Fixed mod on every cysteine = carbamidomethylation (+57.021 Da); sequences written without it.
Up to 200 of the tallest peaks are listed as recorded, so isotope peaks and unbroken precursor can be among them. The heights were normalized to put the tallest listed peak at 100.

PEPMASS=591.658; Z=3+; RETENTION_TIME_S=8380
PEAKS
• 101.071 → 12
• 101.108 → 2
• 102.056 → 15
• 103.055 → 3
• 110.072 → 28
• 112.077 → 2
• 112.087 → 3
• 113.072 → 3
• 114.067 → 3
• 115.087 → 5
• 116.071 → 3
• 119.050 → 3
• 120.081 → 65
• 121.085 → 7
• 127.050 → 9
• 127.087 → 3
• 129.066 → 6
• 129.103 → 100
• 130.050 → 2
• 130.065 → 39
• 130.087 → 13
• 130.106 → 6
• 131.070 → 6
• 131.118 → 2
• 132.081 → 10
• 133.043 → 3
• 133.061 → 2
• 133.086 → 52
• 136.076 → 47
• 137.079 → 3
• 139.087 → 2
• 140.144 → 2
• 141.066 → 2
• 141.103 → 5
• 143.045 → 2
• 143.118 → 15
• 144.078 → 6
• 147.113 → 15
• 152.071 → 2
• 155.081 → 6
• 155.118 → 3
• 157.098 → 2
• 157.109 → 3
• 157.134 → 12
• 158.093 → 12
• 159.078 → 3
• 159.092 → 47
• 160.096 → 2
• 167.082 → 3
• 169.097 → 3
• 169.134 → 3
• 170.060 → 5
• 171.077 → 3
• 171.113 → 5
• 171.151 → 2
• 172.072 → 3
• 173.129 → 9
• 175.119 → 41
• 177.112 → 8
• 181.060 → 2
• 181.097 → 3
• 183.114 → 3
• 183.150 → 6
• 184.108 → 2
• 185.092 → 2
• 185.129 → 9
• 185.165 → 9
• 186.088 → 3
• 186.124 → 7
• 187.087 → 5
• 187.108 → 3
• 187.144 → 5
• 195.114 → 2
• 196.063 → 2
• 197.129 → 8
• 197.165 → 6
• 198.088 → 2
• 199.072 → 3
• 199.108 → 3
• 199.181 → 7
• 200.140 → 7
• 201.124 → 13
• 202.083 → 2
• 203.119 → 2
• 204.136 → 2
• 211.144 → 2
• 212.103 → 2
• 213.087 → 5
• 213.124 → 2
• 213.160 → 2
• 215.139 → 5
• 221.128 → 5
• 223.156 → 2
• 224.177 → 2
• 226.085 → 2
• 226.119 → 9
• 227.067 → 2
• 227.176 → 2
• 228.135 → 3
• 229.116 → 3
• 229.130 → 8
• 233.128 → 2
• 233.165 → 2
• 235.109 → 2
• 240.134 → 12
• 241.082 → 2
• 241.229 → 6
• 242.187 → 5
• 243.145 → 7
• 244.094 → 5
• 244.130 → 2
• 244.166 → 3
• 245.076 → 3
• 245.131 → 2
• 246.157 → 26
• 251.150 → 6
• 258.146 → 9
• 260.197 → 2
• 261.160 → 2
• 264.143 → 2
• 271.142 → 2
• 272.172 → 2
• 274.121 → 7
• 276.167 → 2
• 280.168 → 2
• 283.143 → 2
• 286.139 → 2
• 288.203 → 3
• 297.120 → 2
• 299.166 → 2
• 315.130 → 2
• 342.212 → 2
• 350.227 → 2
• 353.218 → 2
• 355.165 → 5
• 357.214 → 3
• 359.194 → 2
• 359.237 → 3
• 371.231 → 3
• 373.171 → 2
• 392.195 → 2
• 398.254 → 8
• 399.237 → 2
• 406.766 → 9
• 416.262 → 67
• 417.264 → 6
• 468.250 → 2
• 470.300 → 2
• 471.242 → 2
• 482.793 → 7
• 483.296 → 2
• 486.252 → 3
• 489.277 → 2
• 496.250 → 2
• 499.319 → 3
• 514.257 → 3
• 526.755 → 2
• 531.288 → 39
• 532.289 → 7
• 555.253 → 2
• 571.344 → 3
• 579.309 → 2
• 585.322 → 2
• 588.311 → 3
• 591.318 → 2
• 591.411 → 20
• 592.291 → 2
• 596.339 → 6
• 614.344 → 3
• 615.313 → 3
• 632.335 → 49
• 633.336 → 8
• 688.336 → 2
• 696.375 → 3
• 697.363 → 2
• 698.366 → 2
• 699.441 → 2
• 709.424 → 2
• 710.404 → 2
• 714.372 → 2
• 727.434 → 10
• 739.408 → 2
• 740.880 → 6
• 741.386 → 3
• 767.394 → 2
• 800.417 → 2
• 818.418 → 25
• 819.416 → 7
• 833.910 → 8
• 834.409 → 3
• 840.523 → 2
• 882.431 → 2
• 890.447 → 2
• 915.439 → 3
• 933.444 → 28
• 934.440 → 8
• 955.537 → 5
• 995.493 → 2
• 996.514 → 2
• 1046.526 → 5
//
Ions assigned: y1 at 175.119, y2 at 246.157, y3 at 359.237, y4 at 416.262, y5 at 531.288, y6 at 632.335, y7 at 818.418, y8 at 933.444, y9 at 1046.526, y12^3+ at 468.250, b2 at 242.187, b3 at 371.231, b4 at 499.319, b5 at 614.344, b6 at 727.434, b7 at 840.523, b8 at 955.537, y1-H2O at 157.109, y1-NH3 at 158.093, y2-NH3 at 229.130, y3-NH3 at 342.212, y4-H2O at 398.254, y4-NH3 at 399.237, y5-NH3 at 514.257, y6-NH3 at 615.313, y7-H2O at 800.417, y8-H2O at 915.439, b2-H2O at 224.177, b3-H2O at 353.218, b3-H2O^2+ at 177.112, b5-H2O at 596.339, b5-NH3^2+ at 299.166, b6-H2O at 709.424, b6-NH3 at 710.404, a1 at 101.108, a6 at 699.441, DGI internal at 286.139, KDL internal at 357.214, EKD internal at 373.171, KDLI internal at 470.300, LEKD internal at 486.252, E immonium at 102.056, R-NH3 immonium at 112.087, W immonium at 159.092, W immonium 13C at 160.096, y4 13C at 417.264, y5 13C at 532.289, y6 13C at 633.336, y7 13C at 819.416, y8 13C at 934.440
Candidate sequences:
- KLEKDLIDWTDGIAR (confidence 99%)
Modifications: none | Chemical formula: C79H129N21O25 | Monoisotopic mass: 1771.9468 Da | Intensity explained: 35% | Protein match: Rab5 GDP/GTP exchange factor (RABGEF1, Q9UJ41)

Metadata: Sample from Homo sapiens. Recorded for this sample: material: peripheral blood mononuclear cells; treatment: inflammatory stimulation; extract: cytoplasmic protein fraction; method: Q Exactive, shotgun LC-MS/MS. Enzyme used for proteolysis: trypsin. How were the ions fragmented? By HCD.